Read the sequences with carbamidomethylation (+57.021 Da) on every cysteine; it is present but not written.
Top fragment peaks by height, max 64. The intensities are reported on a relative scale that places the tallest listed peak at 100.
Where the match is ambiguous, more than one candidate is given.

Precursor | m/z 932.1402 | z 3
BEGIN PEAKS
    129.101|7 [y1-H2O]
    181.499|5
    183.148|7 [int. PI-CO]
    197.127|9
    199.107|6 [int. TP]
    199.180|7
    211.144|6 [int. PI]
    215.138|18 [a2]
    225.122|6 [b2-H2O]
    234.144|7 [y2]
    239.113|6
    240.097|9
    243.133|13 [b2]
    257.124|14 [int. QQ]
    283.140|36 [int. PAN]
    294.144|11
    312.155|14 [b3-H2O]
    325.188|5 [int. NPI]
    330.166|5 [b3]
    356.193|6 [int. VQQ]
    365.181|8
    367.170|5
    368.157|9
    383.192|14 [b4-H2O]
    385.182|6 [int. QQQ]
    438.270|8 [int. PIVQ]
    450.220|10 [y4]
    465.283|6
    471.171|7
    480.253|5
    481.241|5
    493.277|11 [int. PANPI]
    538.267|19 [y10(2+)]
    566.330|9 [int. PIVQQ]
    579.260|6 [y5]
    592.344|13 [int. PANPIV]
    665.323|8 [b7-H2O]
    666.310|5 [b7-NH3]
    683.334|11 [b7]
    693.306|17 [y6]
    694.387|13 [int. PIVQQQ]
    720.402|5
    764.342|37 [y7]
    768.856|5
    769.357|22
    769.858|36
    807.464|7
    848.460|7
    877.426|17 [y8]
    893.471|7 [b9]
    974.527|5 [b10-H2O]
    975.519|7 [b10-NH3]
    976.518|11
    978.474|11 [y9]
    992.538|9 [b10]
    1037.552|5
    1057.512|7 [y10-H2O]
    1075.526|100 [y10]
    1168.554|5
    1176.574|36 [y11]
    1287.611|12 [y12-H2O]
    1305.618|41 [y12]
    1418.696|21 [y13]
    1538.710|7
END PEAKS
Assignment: ELSAPANPIVQQQIETPTIANESESK (99%)
Formula: C119H196N32O45; Precursor error: -1.6 ppm; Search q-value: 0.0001; Organism: Pisum sativum

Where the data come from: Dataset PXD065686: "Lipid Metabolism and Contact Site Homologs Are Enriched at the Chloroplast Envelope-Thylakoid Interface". The sample derives from Lathyrus oleraceus. Sample conditions: material: chloroplast membrane fraction; extract: sucrose gradient membrane fraction, in-gel tryptic digest. For digestion, trypsin was used. Spectra were acquired on Orbitrap Eclipse.